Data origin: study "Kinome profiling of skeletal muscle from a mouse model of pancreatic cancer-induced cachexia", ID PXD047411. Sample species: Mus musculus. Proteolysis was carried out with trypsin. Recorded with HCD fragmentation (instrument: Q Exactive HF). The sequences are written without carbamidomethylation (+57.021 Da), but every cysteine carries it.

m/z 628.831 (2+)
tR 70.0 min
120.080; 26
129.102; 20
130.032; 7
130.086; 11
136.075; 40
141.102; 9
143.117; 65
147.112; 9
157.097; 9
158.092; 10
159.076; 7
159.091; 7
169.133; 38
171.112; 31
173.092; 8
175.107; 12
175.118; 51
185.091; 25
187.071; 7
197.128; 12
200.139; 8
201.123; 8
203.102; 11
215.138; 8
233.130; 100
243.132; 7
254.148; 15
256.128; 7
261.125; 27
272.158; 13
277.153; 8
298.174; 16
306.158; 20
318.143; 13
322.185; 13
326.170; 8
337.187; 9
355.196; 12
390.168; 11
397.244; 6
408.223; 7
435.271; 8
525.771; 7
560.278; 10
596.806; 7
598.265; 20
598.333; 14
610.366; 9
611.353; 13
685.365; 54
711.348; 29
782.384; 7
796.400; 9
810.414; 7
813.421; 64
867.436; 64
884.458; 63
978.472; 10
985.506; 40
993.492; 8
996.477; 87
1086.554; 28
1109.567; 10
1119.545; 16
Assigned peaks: immonium F = 120.080; immonium Y = 136.075; a2 = 143.117; y1-NH3 = 158.092; b2 = 171.112; TA internal = 173.092; TT-CO internal = 175.107; y1 = 175.118; TT-H2O internal = 185.091; LT-H2O internal = 197.128; TT internal = 203.102; LT internal = 215.138; b3-H2O = 254.148; b3 = 272.158; YI internal = 277.153; y2 = 322.185; b4-H2O = 355.196; y3 = 435.271; y4 = 598.333; y5 = 685.365; y6-NH3 = 796.400; y6 = 813.421; y7-NH3 = 867.436; y7 = 884.458; y8 = 985.506; y9 = 1086.554
Potential peptides:
- GLTTAQSYIFR	0.99
Molecular formula: C57H89N15O17
Calculated mass: 1255.6561 Da
Explained intensity: 53%
Bonds covered: 9 of 10
Taxon: Mus musculus